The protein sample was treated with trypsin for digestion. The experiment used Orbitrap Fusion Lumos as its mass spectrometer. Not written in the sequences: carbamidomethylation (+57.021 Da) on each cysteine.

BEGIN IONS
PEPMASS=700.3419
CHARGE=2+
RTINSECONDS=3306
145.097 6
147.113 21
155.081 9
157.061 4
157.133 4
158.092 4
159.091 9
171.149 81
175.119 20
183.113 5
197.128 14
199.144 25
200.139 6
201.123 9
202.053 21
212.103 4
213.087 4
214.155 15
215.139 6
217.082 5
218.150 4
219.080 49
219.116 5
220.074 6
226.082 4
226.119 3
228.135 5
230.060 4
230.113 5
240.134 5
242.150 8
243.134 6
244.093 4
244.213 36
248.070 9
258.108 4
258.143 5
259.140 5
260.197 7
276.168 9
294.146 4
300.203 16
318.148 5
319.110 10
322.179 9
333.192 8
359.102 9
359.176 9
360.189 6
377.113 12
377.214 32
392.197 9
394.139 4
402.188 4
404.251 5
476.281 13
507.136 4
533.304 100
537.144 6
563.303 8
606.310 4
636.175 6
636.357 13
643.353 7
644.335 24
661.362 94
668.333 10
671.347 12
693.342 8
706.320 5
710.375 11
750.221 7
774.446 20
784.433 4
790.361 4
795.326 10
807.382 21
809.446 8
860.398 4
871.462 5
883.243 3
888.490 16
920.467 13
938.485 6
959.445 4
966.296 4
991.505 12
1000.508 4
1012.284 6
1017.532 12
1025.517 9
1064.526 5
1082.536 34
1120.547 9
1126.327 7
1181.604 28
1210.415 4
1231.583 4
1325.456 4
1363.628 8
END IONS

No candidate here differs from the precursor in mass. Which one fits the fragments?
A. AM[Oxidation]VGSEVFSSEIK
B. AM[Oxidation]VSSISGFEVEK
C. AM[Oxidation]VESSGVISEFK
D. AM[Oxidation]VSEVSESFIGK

Option A: AM[Oxidation]VGSEVFSSEIK. Matches among the b and y ions: 11 for A, 5 for B, 5 for C and 5 for D.

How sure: 0.99
Fragment annotation: 219.080: b2; 1082.536: y10; 1181.604: y11; 147.113: y1; 920.467: y8-H2O; 710.375: y6; 155.081: b2-CH4SO; 1025.517: y9; 693.342: y6-NH3; 809.446: y7; 563.303: y5; 260.197: y2; 938.485: y8; 318.148: b3; 1064.526: y10-H2O